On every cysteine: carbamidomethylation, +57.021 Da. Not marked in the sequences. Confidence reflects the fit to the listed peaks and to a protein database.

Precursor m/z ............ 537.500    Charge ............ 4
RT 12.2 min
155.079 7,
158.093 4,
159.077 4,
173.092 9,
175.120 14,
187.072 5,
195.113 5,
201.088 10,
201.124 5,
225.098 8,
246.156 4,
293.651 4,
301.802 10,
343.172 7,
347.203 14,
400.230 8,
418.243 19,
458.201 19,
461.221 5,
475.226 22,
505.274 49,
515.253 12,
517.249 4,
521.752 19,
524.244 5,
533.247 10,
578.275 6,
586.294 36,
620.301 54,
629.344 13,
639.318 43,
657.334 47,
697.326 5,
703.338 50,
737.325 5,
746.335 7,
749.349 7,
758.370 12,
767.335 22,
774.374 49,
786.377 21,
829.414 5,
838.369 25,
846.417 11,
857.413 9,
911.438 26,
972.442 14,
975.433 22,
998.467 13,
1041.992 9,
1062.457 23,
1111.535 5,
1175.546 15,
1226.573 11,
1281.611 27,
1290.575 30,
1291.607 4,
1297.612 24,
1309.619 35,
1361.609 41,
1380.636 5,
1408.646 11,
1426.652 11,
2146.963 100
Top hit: ADRDKAEADLSHAM(ox)DSATAR
Confidence in the match: 99%
Elemental formula: C84H139N29O35S
Backbone bonds with an ion: 18 of 19
Protein: Structural maintenance of chromosomes protein (SMACR_01999, A0A8S8ZS30)
Position in protein: 488-507
Protein's organism: Sordaria macrospora
Observed mass: 2145.971 Da
Annotation: 175.120 = y1 | 246.156 = y2 | 347.203 = y3 | 418.243 = y4 | 505.274 = y5 | 620.301 = y6 | 767.335 = y7 | 838.369 = y8 | 975.433 = y9 | 1062.457 = y10 | 1175.546 = y11 | 1290.575 = y12 | 1361.609 = y13 | 187.072 = b2 | 343.172 = b3 | 458.201 = b4 | 586.294 = b5 | 293.651 = b5^2+ | 657.334 = b6 | 786.377 = b7 | 857.413 = b8 | 972.442 = b9 | 1309.619 = b12 | 1380.636 = b13 | 158.093 = y1-17 | 400.230 = y4-18 | 703.338 = y7-64 | 774.374 = y8-64 | 911.438 = y9-64 | 998.467 = y10-64 | 1226.573 = y12-64 | 1297.612 = y13-64 | 1426.652 = y14-64 | 737.325 = y14-17^2+ | 639.318 = b6-18 | 578.275 = b11-17^2+ | 1291.607 = b12-18 | 159.077 = a2 | 829.414 = a8 | 533.247 = precursor-17^4+ | 173.092 = internal-AT | 201.088 = internal-AE | 201.124 = internal-LS | 225.098 = internal-SH

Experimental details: Source organism: Sordaria macrospora. Sample details: strain: R19027 (wild type); genotype: wild type; genome: PRJNA391581; material: mycelium; time: 7 days; medium: BMM liquid medium; method: trypsin digestion, pH 8. Digested with trypsin.